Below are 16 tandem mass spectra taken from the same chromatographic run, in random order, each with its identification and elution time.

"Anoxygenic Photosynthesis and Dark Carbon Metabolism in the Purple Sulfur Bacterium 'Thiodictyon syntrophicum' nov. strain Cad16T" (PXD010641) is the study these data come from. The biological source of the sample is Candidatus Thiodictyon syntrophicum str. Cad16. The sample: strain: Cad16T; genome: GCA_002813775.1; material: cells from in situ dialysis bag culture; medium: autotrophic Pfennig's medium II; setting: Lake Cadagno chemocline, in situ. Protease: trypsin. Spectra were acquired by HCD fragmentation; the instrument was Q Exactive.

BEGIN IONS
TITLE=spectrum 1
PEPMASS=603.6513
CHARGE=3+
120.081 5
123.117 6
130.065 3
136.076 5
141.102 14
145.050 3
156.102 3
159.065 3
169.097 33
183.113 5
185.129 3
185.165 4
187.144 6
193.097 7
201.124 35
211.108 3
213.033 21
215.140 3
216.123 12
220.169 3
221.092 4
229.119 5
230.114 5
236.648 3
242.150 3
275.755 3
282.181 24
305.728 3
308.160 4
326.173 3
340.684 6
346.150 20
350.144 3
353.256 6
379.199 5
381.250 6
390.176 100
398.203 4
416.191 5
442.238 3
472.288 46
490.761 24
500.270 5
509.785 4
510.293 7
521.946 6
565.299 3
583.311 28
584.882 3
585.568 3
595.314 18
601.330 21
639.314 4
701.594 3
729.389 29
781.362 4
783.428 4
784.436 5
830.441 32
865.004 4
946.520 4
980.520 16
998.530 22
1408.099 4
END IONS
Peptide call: EVPALVSDPATQEPLRS, probability 99%
Fragment assignments: internal PA-CO 141.102, internal PA 169.097, internal AL 185.129, a2 201.124, b2-H2O 211.108, b2 229.119, internal TQ 230.114, y4++ 236.648, internal PAL 282.181, b3-H2O 308.160, b3 326.173, b4-H2O 379.199, internal VPAL 381.250, internal PATQ 398.203, y8-H2O++ 442.238, y4 472.288, y9-H2O++ 490.761, b5 510.293, internal PALVSD 583.311, y5 601.330, y6 729.389, y7 830.441, y9-H2O 980.520, y9 998.530
Recorded at 63.4 min

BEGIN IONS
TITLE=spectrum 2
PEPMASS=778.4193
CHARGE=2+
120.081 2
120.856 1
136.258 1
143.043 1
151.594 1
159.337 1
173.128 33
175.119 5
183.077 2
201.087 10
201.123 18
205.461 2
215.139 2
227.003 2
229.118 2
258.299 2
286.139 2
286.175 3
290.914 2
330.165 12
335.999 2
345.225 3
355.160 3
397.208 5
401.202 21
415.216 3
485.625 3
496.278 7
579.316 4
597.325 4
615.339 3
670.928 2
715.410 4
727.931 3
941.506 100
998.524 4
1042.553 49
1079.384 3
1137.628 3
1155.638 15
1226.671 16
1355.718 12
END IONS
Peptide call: TVEALTPEQLEAVR, probability 99%
Fragment assignments: a2 173.128, y1 175.119, internal EA-H2O 183.077, internal EA 201.087, b2 201.123, internal LT 215.139, internal VE 229.118, internal ALT 286.175, b3 330.165, y3 345.225, internal PEQ 355.160, b4 401.202, internal EALT 415.216, b5-H2O 496.278, b6-H2O 597.325, b6 615.339, y6 715.410, y8 941.506, y9 1042.553, y10-H2O 1137.628, y10 1155.638, y11 1226.671, y12 1355.718
Recorded at 61.8 min

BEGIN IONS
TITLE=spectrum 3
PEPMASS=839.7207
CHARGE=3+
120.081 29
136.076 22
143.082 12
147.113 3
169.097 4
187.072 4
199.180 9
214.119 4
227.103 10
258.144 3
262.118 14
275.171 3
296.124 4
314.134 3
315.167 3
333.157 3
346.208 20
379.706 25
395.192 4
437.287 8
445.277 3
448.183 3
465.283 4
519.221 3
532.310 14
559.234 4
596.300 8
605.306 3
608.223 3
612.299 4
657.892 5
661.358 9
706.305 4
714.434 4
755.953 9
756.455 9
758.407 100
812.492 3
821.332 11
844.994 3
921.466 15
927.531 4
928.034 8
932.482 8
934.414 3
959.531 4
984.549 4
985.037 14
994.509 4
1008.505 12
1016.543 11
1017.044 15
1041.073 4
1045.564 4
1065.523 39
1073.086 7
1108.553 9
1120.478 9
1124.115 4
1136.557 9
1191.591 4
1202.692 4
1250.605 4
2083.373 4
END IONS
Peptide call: AAATDEFDLGEFNAGSYPESVAQK, probability 99%
Fragment assignments: Imm-F 120.081, Imm-Y 136.076, b2 143.082, y1 147.113, internal GE 187.072, b3 214.119, internal PE 227.103, y2-NH3 258.144, internal FN 262.118, y2 275.171, internal PES-H2O 296.124, internal PES 314.134, b4 315.167, internal FNA 333.157, y3 346.208, y7++ 379.706, y4 445.277, internal GEFN 448.183, y5 532.310, b6 559.234, internal PESVAQ 612.299, y6 661.358, b7 706.305, y7 758.407, b8 821.332, y8 921.466, b9 934.414, y9 1008.505, y10 1065.523, b11 1120.478, y11 1136.557, y12 1250.605
Recorded at 80.6 min

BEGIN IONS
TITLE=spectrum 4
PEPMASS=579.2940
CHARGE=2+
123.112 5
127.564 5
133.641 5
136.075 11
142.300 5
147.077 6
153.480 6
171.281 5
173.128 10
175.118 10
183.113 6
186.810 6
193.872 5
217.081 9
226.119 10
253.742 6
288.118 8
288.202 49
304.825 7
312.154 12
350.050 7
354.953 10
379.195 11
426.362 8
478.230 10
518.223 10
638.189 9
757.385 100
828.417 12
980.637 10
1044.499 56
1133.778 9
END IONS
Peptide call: ISEAPQEDLR, probability 99%
Fragment assignments: a2 173.128, y1 175.118, b2-H2O 183.113, internal SE 217.081, internal PQ 226.119, internal SEA 288.118, y2 288.202, b3-H2O 312.154, y6++ 379.195, y6 757.385, y7 828.417, y9 1044.499
Recorded at 28.9 min

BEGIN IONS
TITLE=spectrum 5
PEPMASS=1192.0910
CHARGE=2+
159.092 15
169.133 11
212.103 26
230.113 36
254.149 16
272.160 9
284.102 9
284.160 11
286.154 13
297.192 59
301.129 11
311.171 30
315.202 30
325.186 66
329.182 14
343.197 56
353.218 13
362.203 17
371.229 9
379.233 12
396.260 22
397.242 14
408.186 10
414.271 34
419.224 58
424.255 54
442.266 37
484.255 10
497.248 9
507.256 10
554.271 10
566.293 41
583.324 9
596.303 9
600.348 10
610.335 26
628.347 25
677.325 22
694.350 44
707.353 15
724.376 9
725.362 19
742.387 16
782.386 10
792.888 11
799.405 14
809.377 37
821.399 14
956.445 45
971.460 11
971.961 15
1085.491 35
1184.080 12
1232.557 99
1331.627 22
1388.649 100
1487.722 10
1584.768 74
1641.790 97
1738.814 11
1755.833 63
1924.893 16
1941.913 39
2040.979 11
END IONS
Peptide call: AGTIVWNGPVGVFEFDQFGGGTK, probability 99%
Fragment assignments: Imm-W 159.092, b3-H2O 212.103, b3 230.113, internal GPV 254.149, internal GTI 272.160, internal VW 286.154, internal WN 301.129, internal GPVG 311.171, a4 315.202, b4-H2O 325.186, b4 343.197, internal PVGV 353.218, y4 362.203, internal GTIV 371.229, a5 414.271, y5 419.224, b5-H2O 424.255, b5 442.266, y6 566.293, a6 600.348, b6-H2O 610.335, b6 628.347, y7-NH3 677.325, y7 694.350, b7-H2O 724.376, b7-NH3 725.362, b7 742.387, b8-NH3 782.386, y15++ 792.888, b8 799.405, y8 809.377, y16++ 821.399, y9 956.445, y18++ 971.460, y18++ 13C 971.961, y10 1085.491, y11 1232.557, y12 1331.627, y13 1388.649, y14 1487.722, y15 1584.768, y16 1641.790, y17-NH3 1738.814, y17 1755.833, y18-NH3 1924.893, y18 1941.913, y19 2040.979
Recorded at 93.8 min

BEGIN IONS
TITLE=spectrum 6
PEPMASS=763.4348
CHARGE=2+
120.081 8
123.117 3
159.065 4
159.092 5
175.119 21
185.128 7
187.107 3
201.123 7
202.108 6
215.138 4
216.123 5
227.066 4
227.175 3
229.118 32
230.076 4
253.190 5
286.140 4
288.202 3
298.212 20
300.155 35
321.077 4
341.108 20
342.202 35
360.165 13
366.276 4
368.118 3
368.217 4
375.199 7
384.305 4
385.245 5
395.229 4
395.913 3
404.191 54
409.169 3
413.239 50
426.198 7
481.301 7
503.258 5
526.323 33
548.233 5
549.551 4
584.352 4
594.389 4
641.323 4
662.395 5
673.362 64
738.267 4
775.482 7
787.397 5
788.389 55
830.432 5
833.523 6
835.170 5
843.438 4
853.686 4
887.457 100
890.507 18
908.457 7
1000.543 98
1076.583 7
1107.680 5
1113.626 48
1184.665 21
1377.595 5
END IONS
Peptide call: IDLALLVDGLQAER, probability 99%
Fragment assignments: y1 175.119, internal LA 185.128, a2 201.123, internal LL 227.175, b2 229.118, internal DGL 286.140, internal LAL 298.212, internal DLA 300.155, b3 342.202, y3 375.199, a4 385.245, b4-H2O 395.229, b4 413.239, y4 503.258, b5 526.323, y6 673.362, y7 788.389, y8 887.457, y9 1000.543, y10 1113.626, y11 1184.665
Recorded at 93.4 min

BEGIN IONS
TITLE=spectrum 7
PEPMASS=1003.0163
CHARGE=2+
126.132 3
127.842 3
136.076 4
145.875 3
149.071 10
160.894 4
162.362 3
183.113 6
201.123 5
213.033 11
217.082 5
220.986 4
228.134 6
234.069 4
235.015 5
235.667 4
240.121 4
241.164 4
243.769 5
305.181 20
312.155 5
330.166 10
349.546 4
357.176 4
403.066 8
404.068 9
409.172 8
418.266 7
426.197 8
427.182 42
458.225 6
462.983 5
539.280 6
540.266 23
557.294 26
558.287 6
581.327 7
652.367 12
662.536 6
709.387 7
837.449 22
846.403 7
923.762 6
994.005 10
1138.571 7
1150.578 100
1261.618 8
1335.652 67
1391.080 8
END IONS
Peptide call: QVTDLIGQPTDQGAYITGK, probability 99%
Fragment assignments: Imm-Y 136.076, internal VT-H2O 183.113, internal VT 201.123, internal TD 217.082, b2 228.134, y3 305.181, b3-NH3 312.155, internal TDL 330.166, y4 418.266, b4-H2O 426.197, b4-NH3 427.182, b5-H2O 539.280, b5-NH3 540.266, b5 557.294, y5 581.327, y6 652.367, y7 709.387, y8 837.449, p-H2O++ 994.005, y11 1150.578, y13 1335.652
Recorded at 65.7 min

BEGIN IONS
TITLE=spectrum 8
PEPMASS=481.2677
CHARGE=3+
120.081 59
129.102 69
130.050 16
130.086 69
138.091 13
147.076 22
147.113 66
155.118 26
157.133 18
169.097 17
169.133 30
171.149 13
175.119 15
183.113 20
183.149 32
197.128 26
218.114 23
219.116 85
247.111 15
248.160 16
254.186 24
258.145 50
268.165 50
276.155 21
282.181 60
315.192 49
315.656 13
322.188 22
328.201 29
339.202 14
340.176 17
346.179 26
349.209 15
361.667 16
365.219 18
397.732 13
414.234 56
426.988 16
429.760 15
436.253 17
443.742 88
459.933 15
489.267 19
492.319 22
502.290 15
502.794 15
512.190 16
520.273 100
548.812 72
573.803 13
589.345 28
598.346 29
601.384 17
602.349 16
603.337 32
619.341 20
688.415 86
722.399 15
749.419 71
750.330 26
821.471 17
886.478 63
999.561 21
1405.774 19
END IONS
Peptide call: M[Oxidation]VVPLHFLNVEK, probability 99%
Fragment assignments: Imm-F 120.081, y1-H2O 129.102, y1-NH3 130.086, y1 147.113, b2-CH4SO 183.113, a2 219.116, b2 247.111, y2-H2O 258.145, y2 276.155, b3-CH4SO 282.181, b3 346.179, y7++ 443.742, p-CH4SO+++ 459.933, y4 489.267, b5-CH4SO 492.319, y9++ 548.812, y10-H2O++ 589.345, y10++ 598.346, y5 602.349, internal PLHFLN 722.399, y6 749.419, y7 886.478, y8 999.561
Recorded at 59.1 min

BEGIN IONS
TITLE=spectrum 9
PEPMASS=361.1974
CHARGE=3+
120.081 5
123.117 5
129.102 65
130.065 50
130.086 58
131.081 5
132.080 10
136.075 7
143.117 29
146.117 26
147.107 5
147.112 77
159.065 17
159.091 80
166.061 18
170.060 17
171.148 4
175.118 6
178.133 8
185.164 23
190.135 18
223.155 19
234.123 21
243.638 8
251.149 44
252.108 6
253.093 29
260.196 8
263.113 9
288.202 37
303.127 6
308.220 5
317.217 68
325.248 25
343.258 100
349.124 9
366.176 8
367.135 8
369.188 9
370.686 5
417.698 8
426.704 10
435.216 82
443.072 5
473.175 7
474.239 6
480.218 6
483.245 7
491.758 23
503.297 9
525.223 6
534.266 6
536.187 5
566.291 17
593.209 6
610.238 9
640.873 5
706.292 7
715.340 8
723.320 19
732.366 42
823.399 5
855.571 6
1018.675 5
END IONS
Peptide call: VLHDNWGIK, probability 99%
Fragment assignments: y1-H2O 129.102, y1-NH3 130.086, y1 147.112, Imm-W 159.091, a2 185.164, y4-NH3++ 243.638, y2 260.196, y3 317.217, internal LHD 366.176, internal HDN 367.135, y7-NH3++ 426.704, y7++ 435.216, internal DNWG 473.175, internal LHDN 480.218, y8-NH3++ 483.245, y8++ 491.758, y4 503.297, y6-NH3 715.340, y6 732.366
Recorded at 30.0 min

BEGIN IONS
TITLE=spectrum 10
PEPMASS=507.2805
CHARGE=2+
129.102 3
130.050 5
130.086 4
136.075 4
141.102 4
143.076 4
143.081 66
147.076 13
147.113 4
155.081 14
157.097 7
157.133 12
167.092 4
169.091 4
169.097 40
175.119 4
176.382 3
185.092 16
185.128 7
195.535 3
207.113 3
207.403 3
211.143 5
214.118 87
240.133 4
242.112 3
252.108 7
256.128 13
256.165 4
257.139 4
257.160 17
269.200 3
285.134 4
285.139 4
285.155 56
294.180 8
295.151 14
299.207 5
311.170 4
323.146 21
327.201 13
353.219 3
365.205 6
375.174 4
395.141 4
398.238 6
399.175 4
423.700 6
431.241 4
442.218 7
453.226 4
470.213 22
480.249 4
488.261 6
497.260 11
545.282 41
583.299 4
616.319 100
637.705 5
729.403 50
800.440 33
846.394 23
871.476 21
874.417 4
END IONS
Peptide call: AAAAIAGGHFK, probability 99%
Fragment assignments: y1-H2O 129.102, y1-NH3 130.086, b2 143.081, y1 147.113, internal AI-CO 157.133, internal AI 185.128, b3 214.118, internal GGH 252.108, internal AAI 256.165, internal HF-CO 257.139, a4 257.160, internal HF 285.134, b4 285.155, y2 294.180, internal AGGH 323.146, internal AAAI 327.201, y7++ 365.205, b5 398.238, internal GGHF 399.175, y3 431.241, y4 488.261, y5 545.282, y6 616.319, y7 729.403, y8 800.440, y9 871.476
Recorded at 15.7 min

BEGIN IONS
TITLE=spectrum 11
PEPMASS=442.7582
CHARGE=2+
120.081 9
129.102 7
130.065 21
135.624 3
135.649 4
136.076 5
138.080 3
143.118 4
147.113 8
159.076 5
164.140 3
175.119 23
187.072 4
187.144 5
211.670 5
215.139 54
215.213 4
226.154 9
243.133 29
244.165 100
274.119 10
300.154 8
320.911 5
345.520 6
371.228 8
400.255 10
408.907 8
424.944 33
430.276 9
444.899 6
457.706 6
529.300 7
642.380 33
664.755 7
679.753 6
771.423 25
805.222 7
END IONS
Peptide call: LELEGVPK, probability 99%
Fragment assignments: y1-H2O 129.102, y1 147.113, internal EG-CO 159.076, internal EG 187.072, a2 215.139, y2-H2O 226.154, b2 243.133, y2 244.165, internal LEG 300.154, y4 400.255, y5 529.300, y6 642.380, y7 771.423
Recorded at 41.8 min

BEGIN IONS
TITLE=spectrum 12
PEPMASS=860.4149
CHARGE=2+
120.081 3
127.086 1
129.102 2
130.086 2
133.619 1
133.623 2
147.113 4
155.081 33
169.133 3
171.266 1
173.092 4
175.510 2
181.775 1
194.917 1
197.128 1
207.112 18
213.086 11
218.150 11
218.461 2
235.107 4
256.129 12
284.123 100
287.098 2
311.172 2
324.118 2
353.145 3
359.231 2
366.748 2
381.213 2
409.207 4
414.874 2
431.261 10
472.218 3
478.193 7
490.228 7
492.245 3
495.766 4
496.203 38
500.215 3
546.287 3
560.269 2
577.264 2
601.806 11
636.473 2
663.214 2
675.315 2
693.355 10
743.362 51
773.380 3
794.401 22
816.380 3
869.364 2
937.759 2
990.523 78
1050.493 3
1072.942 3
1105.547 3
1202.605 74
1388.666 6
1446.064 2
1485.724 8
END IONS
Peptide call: SFPGEPDPVTFDNVAK, probability 99%
Fragment assignments: Imm-F 120.081, internal PG-CO 127.086, y1-H2O 129.102, y1-NH3 130.086, y1 147.113, internal PG 155.081, internal PV-CO 169.133, internal PV 197.128, a2 207.112, internal PD 213.086, y2 218.150, b2 235.107, internal PGE 284.123, internal PDPV 409.207, y4 431.261, internal TFDN 478.193, y9++ 495.766, internal PGEPD 496.203, b5-H2O 500.215, y5 546.287, internal PVTFD 560.269, y11++ 601.806, y6 693.355, y14++ 743.362, y7 794.401, y9 990.523, y10 1105.547, y11 1202.605, y13 1388.666, y14 1485.724
Recorded at 69.4 min

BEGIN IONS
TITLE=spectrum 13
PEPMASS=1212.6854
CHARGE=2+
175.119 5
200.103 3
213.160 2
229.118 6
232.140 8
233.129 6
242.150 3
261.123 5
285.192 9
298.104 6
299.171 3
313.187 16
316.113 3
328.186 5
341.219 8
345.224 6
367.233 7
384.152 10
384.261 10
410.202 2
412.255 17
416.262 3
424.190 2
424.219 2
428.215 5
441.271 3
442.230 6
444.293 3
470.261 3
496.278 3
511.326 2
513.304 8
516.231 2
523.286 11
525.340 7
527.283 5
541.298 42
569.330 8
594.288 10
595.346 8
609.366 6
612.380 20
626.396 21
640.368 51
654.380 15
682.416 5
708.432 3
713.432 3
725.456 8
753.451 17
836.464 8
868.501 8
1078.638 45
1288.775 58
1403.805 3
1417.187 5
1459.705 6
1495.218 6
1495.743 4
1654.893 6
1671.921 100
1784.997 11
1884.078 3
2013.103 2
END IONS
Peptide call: AGALVEVIPNGDPIPLGNAPLALGR, probability 99%
Fragment assignments: y1 175.119, b3 200.103, internal LV 213.160, internal VE 229.118, y2 232.140, internal GAL 242.150, a4 285.192, b4 313.187, internal VEV 328.186, internal GALV 341.219, y3 345.224, internal PNGD 384.152, a5 384.261, b5 412.255, y4 416.262, internal LVEV 441.271, a6 513.304, b6-H2O 523.286, b6 541.298, internal PNGDPI 594.288, y6 626.396, b7 640.368, a8 725.456, b8 753.451, y17++ 836.464, y9 868.501, y11 1078.638, y13 1288.775, y14 1403.805, y17-NH3 1654.893, y17 1671.921, y18 1784.997, y19 1884.078, y20 2013.103
Recorded at 93.3 min

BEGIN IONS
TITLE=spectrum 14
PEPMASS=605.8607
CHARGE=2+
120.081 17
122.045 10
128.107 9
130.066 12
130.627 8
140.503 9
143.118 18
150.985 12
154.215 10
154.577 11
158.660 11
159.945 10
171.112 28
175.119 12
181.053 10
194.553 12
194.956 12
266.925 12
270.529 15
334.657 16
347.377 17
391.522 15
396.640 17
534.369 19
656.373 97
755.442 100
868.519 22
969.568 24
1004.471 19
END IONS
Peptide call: GLATLVLEAAPR, probability 99%
Fragment assignments: a2 143.118, b2 171.112, y1 175.119, y6 656.373, y7 755.442, b9 868.519, y9 969.568
Recorded at 74.8 min

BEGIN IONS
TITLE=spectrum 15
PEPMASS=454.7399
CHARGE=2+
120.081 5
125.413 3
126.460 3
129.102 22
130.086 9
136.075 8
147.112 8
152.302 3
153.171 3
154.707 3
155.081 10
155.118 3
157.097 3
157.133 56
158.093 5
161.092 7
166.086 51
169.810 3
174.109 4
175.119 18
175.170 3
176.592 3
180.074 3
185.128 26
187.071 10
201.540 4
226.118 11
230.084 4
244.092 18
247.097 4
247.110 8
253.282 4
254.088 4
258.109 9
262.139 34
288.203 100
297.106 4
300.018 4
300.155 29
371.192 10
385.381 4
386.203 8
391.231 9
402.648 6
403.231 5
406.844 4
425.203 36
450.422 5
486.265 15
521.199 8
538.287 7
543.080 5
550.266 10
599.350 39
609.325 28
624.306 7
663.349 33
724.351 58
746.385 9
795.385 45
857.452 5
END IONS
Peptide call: LADALYDK, probability 99%
Fragment assignments: y1-H2O 129.102, y1-NH3 130.086, Imm-Y 136.075, y1 147.112, a2 157.133, b2 185.128, internal AD 187.071, internal ADA 258.109, y2 262.139, b3 300.155, b4 371.192, y3 425.203, y4 538.287, y5 609.325, y6 724.351, y7 795.385
Recorded at 32.0 min

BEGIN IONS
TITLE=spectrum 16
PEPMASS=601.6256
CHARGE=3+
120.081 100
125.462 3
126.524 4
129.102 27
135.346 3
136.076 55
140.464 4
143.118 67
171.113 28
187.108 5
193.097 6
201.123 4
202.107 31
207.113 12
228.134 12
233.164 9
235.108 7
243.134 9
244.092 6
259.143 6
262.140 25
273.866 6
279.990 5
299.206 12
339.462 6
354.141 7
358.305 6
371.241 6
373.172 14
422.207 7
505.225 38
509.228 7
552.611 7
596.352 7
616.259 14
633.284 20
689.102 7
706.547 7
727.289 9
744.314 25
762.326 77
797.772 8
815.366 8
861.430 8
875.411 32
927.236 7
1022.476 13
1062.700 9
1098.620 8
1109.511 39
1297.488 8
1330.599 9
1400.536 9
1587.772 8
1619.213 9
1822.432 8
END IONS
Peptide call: AVGVFGYSFLEQNEDK, probability 99%
Fragment assignments: Imm-F 120.081, y1-H2O 129.102, Imm-Y 136.076, a2 143.118, b2 171.113, internal SF-CO 207.113, b3 228.134, internal SF 235.108, internal LE 243.134, internal NE 244.092, y2 262.140, y3-H2O 373.172, y4 505.225, y5-NH3 616.259, y5 633.284, y6-H2O 744.314, y6 762.326, y7 875.411, y8 1022.476, y9 1109.511
Recorded at 82.6 min